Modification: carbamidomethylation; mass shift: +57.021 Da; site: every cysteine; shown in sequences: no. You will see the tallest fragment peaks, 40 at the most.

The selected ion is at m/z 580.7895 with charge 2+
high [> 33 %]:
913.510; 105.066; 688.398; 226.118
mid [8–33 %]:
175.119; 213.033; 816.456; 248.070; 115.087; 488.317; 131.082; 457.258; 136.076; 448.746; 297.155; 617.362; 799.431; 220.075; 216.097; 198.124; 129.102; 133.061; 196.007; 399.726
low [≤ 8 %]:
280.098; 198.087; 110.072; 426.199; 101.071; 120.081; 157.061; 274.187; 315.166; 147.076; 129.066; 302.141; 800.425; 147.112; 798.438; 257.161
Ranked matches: {"SCPQAETIVR": 0.99}
Molecular formula: C47H81N15O17S | Theoretical neutral mass: 1159.5656 Da | Mass error: -1.0 ppm | Bonds covered: 7 of 9 | Taxon: Arabidopsis thaliana
Interpreted peaks:
* 175.119 = y1
* 274.187 = y2
* 488.317 = y4
* 617.362 = y5
* 688.398 = y6
* 816.456 = y7
* 913.510 = y8
* 457.258 = y8^2
* 248.070 = b2
* 257.161 = y2-NH3
* 798.438 = y7-H2O
* 799.431 = y7-NH3
* 399.726 = y7-H2O^2
* 448.746 = y8-NH3^2
* 220.075 = a2
* 198.124 = PQ-CO internal
* 226.118 = PQ internal
* 297.155 = PQA internal
* 426.199 = PQAE internal
* 101.071 = imm(Q)

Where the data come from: Sampled organism(s): Arabidopsis thaliana. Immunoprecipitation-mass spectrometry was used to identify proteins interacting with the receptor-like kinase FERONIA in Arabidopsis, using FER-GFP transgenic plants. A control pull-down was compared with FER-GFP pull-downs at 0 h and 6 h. Digestion protease: trypsin. Precursors were fragmented using HCD; instrument: Q Exactive Plus.